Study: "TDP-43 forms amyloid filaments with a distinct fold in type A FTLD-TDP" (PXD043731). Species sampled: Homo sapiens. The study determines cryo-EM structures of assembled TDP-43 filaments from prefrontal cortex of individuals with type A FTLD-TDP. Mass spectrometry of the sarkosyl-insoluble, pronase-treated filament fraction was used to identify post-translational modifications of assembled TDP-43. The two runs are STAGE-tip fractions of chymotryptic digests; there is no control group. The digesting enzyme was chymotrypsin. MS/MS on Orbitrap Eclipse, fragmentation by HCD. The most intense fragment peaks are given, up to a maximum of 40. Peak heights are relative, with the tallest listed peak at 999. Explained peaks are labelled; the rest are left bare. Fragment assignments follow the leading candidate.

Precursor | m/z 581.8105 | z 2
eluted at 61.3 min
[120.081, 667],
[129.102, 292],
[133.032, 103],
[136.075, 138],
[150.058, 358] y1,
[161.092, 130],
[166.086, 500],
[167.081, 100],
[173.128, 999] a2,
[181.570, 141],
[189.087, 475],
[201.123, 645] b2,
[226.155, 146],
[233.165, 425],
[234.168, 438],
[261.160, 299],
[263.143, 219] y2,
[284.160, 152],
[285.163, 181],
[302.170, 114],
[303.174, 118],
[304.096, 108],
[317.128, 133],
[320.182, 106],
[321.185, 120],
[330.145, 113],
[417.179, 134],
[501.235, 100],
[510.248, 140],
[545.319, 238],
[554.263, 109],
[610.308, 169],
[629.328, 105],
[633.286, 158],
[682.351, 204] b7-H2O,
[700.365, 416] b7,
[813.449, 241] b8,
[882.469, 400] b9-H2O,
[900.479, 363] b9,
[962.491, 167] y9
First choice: SLAKDQGLSIM
Conf.: very strong
Modified residues: none; Molecular formula: C49H87N13O17S; Calculated mass: 1161.6064 Da; Intensity explained: 39%; Species: Homo sapiens; Precursor neutral mass: 1161.606 Da; Peptide ends: one end was not made by the enzyme